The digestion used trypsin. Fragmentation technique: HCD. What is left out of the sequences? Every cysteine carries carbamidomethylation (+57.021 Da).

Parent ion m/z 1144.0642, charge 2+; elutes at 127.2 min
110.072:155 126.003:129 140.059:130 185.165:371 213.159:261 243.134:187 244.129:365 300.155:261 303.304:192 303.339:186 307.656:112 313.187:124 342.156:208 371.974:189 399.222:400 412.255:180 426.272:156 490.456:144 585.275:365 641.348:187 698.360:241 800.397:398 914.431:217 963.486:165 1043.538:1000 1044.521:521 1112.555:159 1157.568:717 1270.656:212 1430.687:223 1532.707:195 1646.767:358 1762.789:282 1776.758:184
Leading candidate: LVGELEDTCINPTFIFGHPQ
How sure: confident, 99%
Not ruled out: -
Modified residues: only the fixed ones
Calculated monoisotopic mass: 2286.0991 Da
Error: +6.5 ppm
Matched intensity: 60%
Peak assignments:
  110.072 imm. H
  185.165 a2
  213.159 b2
  243.134 internal EL
  244.129 y2
  300.155 internal GEL
  342.156 internal FGH
  399.222 b4
  585.275 y5
  641.348 b6
  698.360 y6
  1043.538 y9
  1157.568 y10
  1270.656 y11
  1430.687 y12
  1646.767 y14